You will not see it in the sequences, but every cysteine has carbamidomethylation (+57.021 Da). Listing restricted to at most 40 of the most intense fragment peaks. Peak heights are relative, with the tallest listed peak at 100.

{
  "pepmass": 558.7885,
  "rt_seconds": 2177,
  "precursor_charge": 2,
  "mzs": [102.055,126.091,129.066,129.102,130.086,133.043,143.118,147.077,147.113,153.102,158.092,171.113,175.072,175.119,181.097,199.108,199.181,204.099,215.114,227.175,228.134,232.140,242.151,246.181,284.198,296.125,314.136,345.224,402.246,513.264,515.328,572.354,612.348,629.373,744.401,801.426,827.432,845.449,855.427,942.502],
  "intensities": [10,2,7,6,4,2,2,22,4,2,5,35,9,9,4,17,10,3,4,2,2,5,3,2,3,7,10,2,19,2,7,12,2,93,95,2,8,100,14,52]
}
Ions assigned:
y1 +R 175.119
y2 +G 232.140
y3 +L 345.224
y4 +G 402.246
y5 +L 515.328
y6 +G 572.354
y7 +G 629.373
y8 +D 744.401
y9 +T 845.449
y10 +P 942.502
b2 +SS 175.072
y1-17 158.092
y2-17 215.114
y7-17 612.348
y9-18 827.432
a2 147.077
internal-GL-28 143.118
internal-GL 171.113
internal-PT-18 181.097
internal-PT 199.108
internal-GGL 228.134
internal-LGL 284.198
internal-PTD-18 296.125
internal-PTD 314.136
Top hit: SSPTDGGLGLGR 99%
Modified residues: none
Formula: C45H77N15O18
Calculated mass: 1115.5571 Da
Error: +4.8 ppm
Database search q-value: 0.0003
Source protein: Na+/H+ antiporter NhaC-like C-terminal domain-containing protein (HMPREF9195_00687, A0AA87NV49)
Location: 369-380
Precursor neutral mass: 1115.562 Da
Order not shown by the fragments: none

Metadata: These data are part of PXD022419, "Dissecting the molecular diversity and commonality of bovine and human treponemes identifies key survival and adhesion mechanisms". Experimental condition: material: cell pellet. Digest: trypsin. Measurements were performed with Q Exactive as the instrument.